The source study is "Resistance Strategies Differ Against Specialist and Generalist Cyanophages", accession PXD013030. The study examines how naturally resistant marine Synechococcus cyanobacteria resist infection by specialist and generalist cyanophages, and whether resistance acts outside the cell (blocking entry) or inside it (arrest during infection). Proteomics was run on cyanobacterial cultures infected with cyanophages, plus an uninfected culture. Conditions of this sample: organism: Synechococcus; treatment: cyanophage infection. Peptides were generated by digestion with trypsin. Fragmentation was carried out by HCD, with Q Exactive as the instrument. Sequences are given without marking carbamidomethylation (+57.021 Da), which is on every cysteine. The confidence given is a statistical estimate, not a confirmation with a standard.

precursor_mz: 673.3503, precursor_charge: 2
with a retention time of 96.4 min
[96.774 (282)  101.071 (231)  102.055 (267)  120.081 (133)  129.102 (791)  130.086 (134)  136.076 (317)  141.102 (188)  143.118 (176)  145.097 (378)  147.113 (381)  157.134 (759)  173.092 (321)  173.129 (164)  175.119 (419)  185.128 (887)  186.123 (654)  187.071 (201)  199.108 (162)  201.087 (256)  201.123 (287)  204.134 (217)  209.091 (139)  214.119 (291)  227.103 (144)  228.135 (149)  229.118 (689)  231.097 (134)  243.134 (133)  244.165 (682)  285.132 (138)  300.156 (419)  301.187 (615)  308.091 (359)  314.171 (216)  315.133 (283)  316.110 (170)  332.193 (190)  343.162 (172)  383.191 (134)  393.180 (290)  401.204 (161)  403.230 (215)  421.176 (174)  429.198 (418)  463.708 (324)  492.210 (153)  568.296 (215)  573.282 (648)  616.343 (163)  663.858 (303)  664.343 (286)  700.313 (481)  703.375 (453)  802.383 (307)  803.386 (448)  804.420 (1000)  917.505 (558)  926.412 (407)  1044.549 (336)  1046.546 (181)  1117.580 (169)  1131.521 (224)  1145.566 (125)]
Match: LDAELTSNVAGQK
Estimated confidence: very high
Monoisotopic mass: 1344.6885 Da | Explained intensity: 36% | Bond coverage: 9 of 12 | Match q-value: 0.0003 | Measured neutral mass: 1344.686 Da
Labelled peaks:
[96.774 (282)[?]  101.071 (231)[immonium Q]  102.055 (267)[immonium E]  120.081 (133)[?]  129.102 (791)[y1-H2O]  130.086 (134)[y1-NH3]  136.076 (317)[?]  141.102 (188)[?]  143.118 (176)[?]  145.097 (378)[?]  147.113 (381)[y1]  157.134 (759)[?]  173.092 (321)[?]  173.129 (164)[?]  175.119 (419)[?]  185.128 (887)[?]  186.123 (654)[?]  187.071 (201)[?]  199.108 (162)[?]  201.087 (256)[?]  201.123 (287)[a2]  204.134 (217)[?]  209.091 (139)[?]  214.119 (291)[?]  227.103 (144)[?]  228.135 (149)[internal VAG]  229.118 (689)[b2]  231.097 (134)[?]  243.134 (133)[?]  244.165 (682)[?]  285.132 (138)[?]  300.156 (419)[b3]  301.187 (615)[?]  308.091 (359)[?]  314.171 (216)[internal AEL]  315.133 (283)[?]  316.110 (170)[?]  332.193 (190)[y3]  343.162 (172)[?]  383.191 (134)[?]  393.180 (290)[?]  401.204 (161)[a4]  403.230 (215)[y4]  421.176 (174)[?]  429.198 (418)[b4]  463.708 (324)[?]  492.210 (153)[?]  568.296 (215)[?]  573.282 (648)[?]  616.343 (163)[y6]  663.858 (303)[?]  664.343 (286)[p-H2O²⁺]  700.313 (481)[?]  703.375 (453)[y7]  802.383 (307)[?]  803.386 (448)[?]  804.420 (1000)[y8]  917.505 (558)[y9]  926.412 (407)[?]  1044.549 (336)[?]  1046.546 (181)[y10]  1117.580 (169)[y11]  1131.521 (224)[?]  1145.566 (125)[?]]